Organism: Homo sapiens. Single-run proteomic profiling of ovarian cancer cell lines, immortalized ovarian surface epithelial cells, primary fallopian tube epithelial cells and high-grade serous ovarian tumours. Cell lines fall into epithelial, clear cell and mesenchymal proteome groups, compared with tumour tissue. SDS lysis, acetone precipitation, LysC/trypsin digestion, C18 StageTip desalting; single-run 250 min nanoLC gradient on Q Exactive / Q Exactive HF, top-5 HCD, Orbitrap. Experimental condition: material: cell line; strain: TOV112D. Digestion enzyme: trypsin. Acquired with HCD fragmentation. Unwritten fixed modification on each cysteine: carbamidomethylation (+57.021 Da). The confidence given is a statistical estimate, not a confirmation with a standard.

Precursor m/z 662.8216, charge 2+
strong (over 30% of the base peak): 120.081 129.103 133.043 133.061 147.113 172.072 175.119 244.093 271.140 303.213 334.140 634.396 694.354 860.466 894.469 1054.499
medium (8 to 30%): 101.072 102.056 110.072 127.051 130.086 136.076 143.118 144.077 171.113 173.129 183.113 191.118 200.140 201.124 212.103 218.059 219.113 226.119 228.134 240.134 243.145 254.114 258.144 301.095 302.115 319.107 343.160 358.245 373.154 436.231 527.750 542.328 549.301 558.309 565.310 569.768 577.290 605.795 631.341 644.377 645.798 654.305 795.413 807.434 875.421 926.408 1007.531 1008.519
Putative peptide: NGVCSLEFDRK
Assignment confidence: 99%
Molecular formula: C55H89N17O19S
Error: +3.4 ppm
Intensity explained: 49%
Bonds covered: 9 of 10
Neutral mass: 1323.629 Da
Order not shown by the fragments: F8-D9
Interpreted peaks: 102.056 (imm. E) | 120.081 (imm. F) | 129.103 (y1-H2O) | 130.086 (y1-NH3) | 133.043 (imm. C(cam)) | 144.077 (a2) | 147.113 (y1) | 172.072 (b2) | 173.129 (internal-SL-CO) | 183.113 (internal-SL-H2O) | 201.124 (internal-SL) | 243.145 (a3) | 254.114 (b3-NH3) | 271.140 (b3) | 303.213 (y2) | 527.750 (y8^2) | 565.310 (y4) | 577.290 (y9^2) | 605.795 (y10^2) | 654.305 (p-NH3^2) | 694.354 (y5) | 807.434 (y6) | 894.469 (y7) | 1054.499 (y8)